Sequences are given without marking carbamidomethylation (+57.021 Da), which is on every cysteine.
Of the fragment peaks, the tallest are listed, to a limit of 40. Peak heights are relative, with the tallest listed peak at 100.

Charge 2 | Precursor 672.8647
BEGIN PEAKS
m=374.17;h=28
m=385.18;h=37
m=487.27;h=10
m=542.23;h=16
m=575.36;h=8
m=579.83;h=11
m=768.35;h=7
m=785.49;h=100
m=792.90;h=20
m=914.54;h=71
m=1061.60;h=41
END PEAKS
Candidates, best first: {"EGPFELPLSSIR": "90%"}
Modifications: none | Monoisotopic mass: 1343.7085 Da | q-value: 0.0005 | Precursor neutral mass: 1343.715 Da | Stretches of unproven order: E1-G2, L6-P7, L8-R12
Peak labels:
BEGIN PEAKS
m=374.17;h=28 (?)
m=385.18;h=37 (?)
m=487.27;h=10 (?)
m=542.23;h=16 (b5-H2O)
m=575.36;h=8 (y5)
m=579.83;h=11 (y10++)
m=768.35;h=7 (?)
m=785.49;h=100 (y7)
m=792.90;h=20 (?)
m=914.54;h=71 (y8)
m=1061.60;h=41 (y9)
END PEAKS

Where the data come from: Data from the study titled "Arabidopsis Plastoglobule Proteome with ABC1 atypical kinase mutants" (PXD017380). Species of origin: Arabidopsis thaliana. The sample: strain: Col-0; time: 2.5 weeks growth; medium: soil, 16 hour photoperiod. The peptides result from digestion with trypsin. Mass spectrometer: Q Exactive.